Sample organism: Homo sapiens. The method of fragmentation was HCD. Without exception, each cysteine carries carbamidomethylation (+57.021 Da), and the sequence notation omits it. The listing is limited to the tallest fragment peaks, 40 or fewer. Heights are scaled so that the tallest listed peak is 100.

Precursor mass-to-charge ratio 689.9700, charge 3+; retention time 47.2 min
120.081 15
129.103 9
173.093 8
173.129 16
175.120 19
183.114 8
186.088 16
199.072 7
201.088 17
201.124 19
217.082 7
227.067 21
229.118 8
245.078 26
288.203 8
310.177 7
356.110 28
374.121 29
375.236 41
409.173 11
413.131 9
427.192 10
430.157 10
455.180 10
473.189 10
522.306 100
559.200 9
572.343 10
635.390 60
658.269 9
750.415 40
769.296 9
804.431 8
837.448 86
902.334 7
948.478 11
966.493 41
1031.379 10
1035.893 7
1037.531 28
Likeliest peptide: EDEVGQEDEAESDIFSIR
Match confidence: fairly confident, 90%
Other possibilities: none
PTMs: none; Molecular formula: C85H130N22O38; Matched intensity: 89%; Bond coverage: 14 of 17; Observed mass: 2066.888 Da
Marked peaks:
- y1, 175.12
- y2, 288.20
- y3, 375.24
- y4, 522.31
- y5, 635.39
- y6, 750.42
- y7, 837.45
- y8, 966.49
- y9, 1037.53
- b2, 245.08
- b3, 374.12
- b4, 473.19
- b6, 658.27
- b8, 902.33
- b9, 1031.38
- y8-H2O, 948.48
- b2-H2O, 227.07
- b3-H2O, 356.11
- b4-H2O, 455.18
- b7-H2O, 769.30
- a2, 217.08
- EA-CO internal, 173.09
- SI-CO internal, 173.13
- SI-H2O internal, 183.11
- GQ internal, 186.09
- EA internal, 201.09
- SI internal, 201.12
- EV internal, 229.12
- GQED internal, 430.16
- imm. F, 120.08